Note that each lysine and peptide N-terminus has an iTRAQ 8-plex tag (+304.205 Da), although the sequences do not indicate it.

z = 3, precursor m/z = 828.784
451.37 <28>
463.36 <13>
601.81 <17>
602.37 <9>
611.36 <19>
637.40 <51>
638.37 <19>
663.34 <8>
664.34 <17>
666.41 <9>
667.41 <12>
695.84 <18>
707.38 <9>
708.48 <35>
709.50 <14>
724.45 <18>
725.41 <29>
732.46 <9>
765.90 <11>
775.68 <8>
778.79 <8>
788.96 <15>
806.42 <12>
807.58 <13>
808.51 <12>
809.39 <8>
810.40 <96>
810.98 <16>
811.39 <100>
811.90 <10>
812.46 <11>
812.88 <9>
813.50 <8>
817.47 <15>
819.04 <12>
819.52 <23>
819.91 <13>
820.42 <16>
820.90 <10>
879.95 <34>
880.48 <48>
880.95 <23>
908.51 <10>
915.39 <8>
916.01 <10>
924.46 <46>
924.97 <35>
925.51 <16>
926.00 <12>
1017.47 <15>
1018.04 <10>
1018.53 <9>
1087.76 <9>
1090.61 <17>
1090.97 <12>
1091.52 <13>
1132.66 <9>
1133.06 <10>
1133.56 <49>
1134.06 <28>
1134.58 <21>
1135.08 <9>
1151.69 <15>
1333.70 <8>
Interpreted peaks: 451.37 y1, 463.36 b2, 637.40 y2, 638.37 y2 13C, 667.41 b12++, 695.84 b13++, 708.48 y3, 709.50 y3 13C, 732.46 b5, 788.96 b14++, 807.58 y4, 819.91 y13++, 879.95 b16-H2O++, 908.51 y5, 915.39 b17-H2O++, 924.46 b17++, 1017.47 b18++, 1151.69 y7, 1333.70 b12
Proposed peptide: SAPATDGSGTALGWTVAWK [secure, 99%]
Mods: only the fixed ones
Chemical formula: C98[13C]14H174N28[15N]2O33
Calculated mass: 2483.3270 Da
Intensity explained: 30%
Bonds covered: 10 of 18
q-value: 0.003
Organism: Streptomyces avidinii
Precursor neutral mass: 2483.330 Da
Termini: one end was not made by the enzyme
Stretches of unproven order: S1-A2, P3-T5, G7-L12

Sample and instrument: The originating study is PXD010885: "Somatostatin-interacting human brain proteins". Source organism: Homo sapiens. Conditions of this sample: material: brain frontal lobe extract; clinical group: non-dementia postmortem; extract: streptavidin affinity capture eluate with biotinylated somatostatin peptide baits; mixed baits: SST28, SST14, SST14Δ7–10 control. Cleavage enzyme: trypsin. Acquisition details: instrument Orbitrap Fusion ETD, fragmentation CID. Expect fragment mass errors of up to 0.5 m/z.